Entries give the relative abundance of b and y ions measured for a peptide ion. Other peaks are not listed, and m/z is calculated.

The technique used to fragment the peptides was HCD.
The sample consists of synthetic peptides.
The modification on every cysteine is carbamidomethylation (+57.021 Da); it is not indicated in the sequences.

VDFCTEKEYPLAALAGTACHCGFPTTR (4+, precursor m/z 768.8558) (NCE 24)
175.1190 [22] "y1" / 215.1026 [47] "b2"
362.1711 [35] "b3" / 474.2671 [116] "y4"
488.2269 [19] "y8^2" / 505.2184 [42] "b8^2"
516.9064 [33] "y14^3" / 522.2017 [31] "b4"
540.5854 [11] "y15^3" / 564.2645 [12] "y16^3"
568.2422 [35] "y9^2" / 586.7501 [92] "b9^2"
603.7608 [48] "y10^2" / 623.2494 [9] "b5"
634.3101 [311] "y18^3" / 635.2764 [211] "b10^2"
654.2846 [115] "y11^2" / 682.7953 [945] "y12^2"
688.6645 [32] "y19^3" / 691.8185 [121] "b11^2"
718.3139 [999] "y13^2" / 727.3370 [278] "b12^2"
752.2920 [38] "b6" / 762.8556 [441] "b13^2"
774.8560 [486] "y14^2" / 810.3745 [483] "y15^2"
817.3912 [14] "y22^3" / 819.3976 [74] "b14^2"
838.3876 [44] "y7" / 845.8931 [412] "y16^2"
851.0738 [31] "y23^3" / 854.9162 [54] "b15^2"
902.4351 [115] "y17^2" / 904.4174 [47] "y24^3"
950.9615 [182] "y18^2" / 953.4401 [36] "y25^3"
975.4465 [30] "y8" / 1009.4295 [84] "b8"
1172.4928 [185] "b9" / 1364.5834 [17] "y12"
1382.6296 [28] "b11" / 1453.6667 [17] "b12"
1524.7039 [21] "b13"

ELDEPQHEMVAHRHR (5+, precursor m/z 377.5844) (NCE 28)
175.1190 [689] "y1" / 303.1726 [179] "y4^2"
312.1779 [132] "y2" / 338.6911 [627] "y5^2"
388.2253 [453] "y6^2" / 391.5333 [384] "y9^3"
434.2195 [122] "y10^3" / 453.7456 [494] "y7^2"
466.5704 [975] "y11^3" / 518.2669 [774] "y8^2"
586.7963 [999] "y9^2" / 650.8256 [287] "y10^2"

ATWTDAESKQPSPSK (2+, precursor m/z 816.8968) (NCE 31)
147.1128 [158] "y1" / 173.0921 [139] "b2"
234.1448 [122] "y2" / 331.1976 [969] "y3"
359.1714 [120] "b3" / 418.2296 [173] "y4"
460.2191 [142] "b4" / 515.2824 [999] "y5"
529.7775 [48] "y10^2" / 575.2460 [141] "b5"
587.2910 [123] "y11^2" / 637.8148 [349] "y12^2"
643.3409 [157] "y6" / 646.2831 [54] "b6"
730.8544 [827] "y13^2" / 771.4359 [210] "y7"
775.3257 [139] "b7" / 781.3783 [205] "y14^2"
858.4680 [613] "y8" / 862.3577 [71] "b8"
987.5106 [430] "y9" / 990.4527 [66] "b9"
1058.5476 [466] "y10" / 1118.5112 [296] "b10"
1173.5746 [684] "y11" / 1274.6223 [600] "y12"
1302.5961 [125] "b12" / 1460.7015 [119] "y13"

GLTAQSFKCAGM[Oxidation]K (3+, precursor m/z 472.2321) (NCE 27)
147.1128 [27] "y1" / 171.1128 [131] "b2"
272.1605 [28] "b3" / 294.1482 [5] "y2"
351.1697 [22] "y3" / 355.6698 [7] "y6^2"
422.2068 [23] "y4" / 429.2040 [4] "y7^2"
472.7201 [72] "y8^2" / 536.7493 [138] "y9^2"
572.2679 [216] "y10^2" / 582.2374 [62] "y5"
622.7917 [999] "y11^2" / 710.3324 [32] "y6"
857.4008 [26] "y7" / 944.4329 [70] "y8"
1072.4915 [14] "y9"

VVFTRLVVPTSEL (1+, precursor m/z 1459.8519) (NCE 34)
199.1441 [209] "b2" / 346.2125 [251] "b3"
447.2602 [190] "b4" / 546.2770 [744] "y5"
603.3613 [999] "b5" / 716.4454 [304] "b6"
815.5138 [734] "b7" / 914.5822 [863] "b8"
1114.6466 [177] "y10"

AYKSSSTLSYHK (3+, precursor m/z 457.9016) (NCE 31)
147.1128 [115] "y1" / 235.1077 [82] "b2"
267.6372 [84] "y4^2" / 284.1717 [447] "y2"
324.1792 [53] "y5^2" / 374.7030 [29] "y6^2"
418.2191 [32] "y7^2" / 447.2350 [190] "y3"
450.2347 [50] "b4" / 461.7351 [27] "y8^2"
505.2511 [85] "y9^2" / 534.2671 [999] "y4"
537.2667 [67] "b5" / 569.2986 [201] "y10^2"
624.2988 [112] "b6" / 647.3511 [443] "y5"
650.8303 [44] "y11^2" / 725.3464 [177] "b7"
748.3988 [95] "y6" / 835.4308 [63] "y7"
838.4305 [12] "b8" / 922.4629 [68] "y8"
1009.4949 [198] "y9"

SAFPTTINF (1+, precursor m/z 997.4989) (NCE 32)
159.0764 [130] "b2" / 166.0863 [52] "y1"
280.1292 [774] "y2" / 306.1448 [471] "b3"
393.2133 [150] "y3" / 403.1976 [216] "b4"
494.2609 [88] "y4" / 504.2453 [63] "b5"
595.3086 [52] "y5" / 605.2930 [210] "b6"
692.3614 [999] "y6" / 718.3770 [80] "b7"
839.4298 [275] "y7"

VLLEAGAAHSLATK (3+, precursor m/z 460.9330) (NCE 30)
147.1128 [566] "y1" / 213.1598 [769] "b2"
248.1605 [144] "y2" / 260.1605 [61] "y5^2"
319.1976 [72] "y3" / 328.6899 [78] "y6^2"
364.2085 [81] "y7^2" / 399.7271 [66] "y8^2"
428.2378 [383] "y9^2" / 432.2816 [60] "y4"
463.7563 [999] "y10^2" / 528.2776 [603] "y11^2"
584.8196 [700] "y12^2" / 641.3617 [149] "y13^2"
656.3726 [329] "y6" / 727.4097 [252] "y7"
798.4468 [82] "y8" / 855.4683 [403] "y9"
926.5054 [632] "y10" / 1055.5480 [132] "y11"